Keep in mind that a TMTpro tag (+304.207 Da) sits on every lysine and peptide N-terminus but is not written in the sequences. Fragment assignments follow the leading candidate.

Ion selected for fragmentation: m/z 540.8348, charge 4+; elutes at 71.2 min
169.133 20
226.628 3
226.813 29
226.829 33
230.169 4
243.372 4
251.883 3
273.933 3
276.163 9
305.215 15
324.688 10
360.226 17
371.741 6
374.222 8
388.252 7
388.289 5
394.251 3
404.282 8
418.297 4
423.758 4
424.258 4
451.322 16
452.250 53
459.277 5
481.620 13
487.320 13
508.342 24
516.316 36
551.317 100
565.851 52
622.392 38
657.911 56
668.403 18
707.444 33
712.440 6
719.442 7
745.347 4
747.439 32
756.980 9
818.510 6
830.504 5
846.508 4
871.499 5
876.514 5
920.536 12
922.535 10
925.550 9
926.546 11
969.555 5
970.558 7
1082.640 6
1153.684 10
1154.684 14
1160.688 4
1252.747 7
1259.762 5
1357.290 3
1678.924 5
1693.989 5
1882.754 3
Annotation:
451.322	y1
508.342	y2
818.510	y5
516.316	y7++
565.851	y8++
622.392	y9++
657.911	y10++
707.444	y11++
756.980	y12++
452.250	b1
551.317	b2
747.439	b4
846.508	b5
487.320	b2-CH4SO
424.258	a1
719.442	a4
305.215	tag ion
Top candidate: M[+15.9949]VPVVALVGRPNVGK
Confidence: 0.99
Precursor mass error: -0.4 ppm
Share of listed intensity explained: 58%
Bonds covered: 11 of 14
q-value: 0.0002
Precursor neutral mass: 2159.310 Da
Residues whose order the peaks leave open: G9-R10, P11-V13

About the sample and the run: Enzyme: trypsin. The spectra were recorded on Orbitrap Fusion Lumos.